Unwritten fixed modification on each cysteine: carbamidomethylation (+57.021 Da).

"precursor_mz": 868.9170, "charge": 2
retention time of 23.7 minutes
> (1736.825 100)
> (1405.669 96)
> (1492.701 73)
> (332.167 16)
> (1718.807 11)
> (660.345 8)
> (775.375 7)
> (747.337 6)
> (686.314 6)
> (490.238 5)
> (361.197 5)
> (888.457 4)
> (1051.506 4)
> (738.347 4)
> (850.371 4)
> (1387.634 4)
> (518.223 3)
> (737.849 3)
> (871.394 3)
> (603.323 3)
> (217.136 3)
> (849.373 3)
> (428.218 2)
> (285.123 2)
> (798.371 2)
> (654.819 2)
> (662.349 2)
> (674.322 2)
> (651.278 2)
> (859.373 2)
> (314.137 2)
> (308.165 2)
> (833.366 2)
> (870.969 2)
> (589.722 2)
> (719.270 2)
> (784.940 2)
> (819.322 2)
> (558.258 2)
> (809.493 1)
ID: MISPEQYIDGLEWR
How sure: 99%
PTMs: none; Formula: C78H117N19O24S; Calculated monoisotopic mass: 1735.8240 Da; Explained intensity: 86%; Species: Akkermansia muciniphila; Observed mass: 1735.819 Da; Stretches of unproven order: M1-I2, W13-R14
Fragment assignments:
217.136 a2
332.167 b3
361.197 y2
490.238 y3
518.223 internal-PEQY
558.258 b5
603.323 y4
654.819 y10++
660.345 y5
686.314 b6
737.849 y12-H2O++
738.347 y12-NH3++
775.375 y6
849.373 b7
888.457 y7
1051.506 y8
1405.669 y11
1492.701 y12
1736.825 prec

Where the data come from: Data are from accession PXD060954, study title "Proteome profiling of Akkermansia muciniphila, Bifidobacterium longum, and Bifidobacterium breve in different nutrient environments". Sample: Akkermansia muciniphila ATCC BAA-835. Sample details: strain: ATCC BAA-835; treatment: monoculture; medium: BHI base medium; material: cell pellet; time: 24 h. Proteins were subjected to digestion with trypsin. Instrument | timsTOF Pro.